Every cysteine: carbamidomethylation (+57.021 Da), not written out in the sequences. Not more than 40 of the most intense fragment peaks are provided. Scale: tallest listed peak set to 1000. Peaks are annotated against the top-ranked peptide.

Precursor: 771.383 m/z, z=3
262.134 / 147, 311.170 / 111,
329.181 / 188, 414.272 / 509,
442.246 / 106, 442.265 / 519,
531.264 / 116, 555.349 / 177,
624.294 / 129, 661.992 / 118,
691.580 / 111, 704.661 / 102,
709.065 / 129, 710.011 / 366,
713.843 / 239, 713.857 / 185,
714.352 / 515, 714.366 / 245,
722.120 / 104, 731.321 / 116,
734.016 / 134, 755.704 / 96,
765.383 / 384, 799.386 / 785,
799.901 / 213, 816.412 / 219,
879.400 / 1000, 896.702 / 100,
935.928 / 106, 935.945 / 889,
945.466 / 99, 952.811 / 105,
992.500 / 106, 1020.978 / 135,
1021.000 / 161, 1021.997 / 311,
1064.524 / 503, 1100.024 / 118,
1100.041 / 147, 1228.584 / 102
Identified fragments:
m/z 816.412: y8
m/z 1228.584: y11
m/z 713.857: y13^2
m/z 799.386: y15^2
m/z 879.400: y16^2
m/z 935.945: y17^2
m/z 992.500: y18^2
m/z 1021.000: y19^2
m/z 1064.524: y20^2
m/z 710.011: y20^3
m/z 1100.024: y21^2
m/z 329.181: b4
m/z 442.265: b5
m/z 555.349: b6
m/z 311.170: b4-H2O
m/z 414.272: a5
m/z 765.383: precursor-H2O^3
Candidate peptides:
1. LASGILCGNPTFQHGGTPELDK 90%
Modifications: only the fixed ones
Chemical formula: C100H158N28O33S
Protein: Crotonobetainyl-CoA reductase (NEF87_000713, A0ABY6HLN8)
Position in protein: 121-142

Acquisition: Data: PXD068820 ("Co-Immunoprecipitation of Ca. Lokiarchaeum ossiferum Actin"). Sample species: Candidatus Lokiarchaeum ossiferum. Protease: trypsin. Instrument of acquisition: timsTOF HT.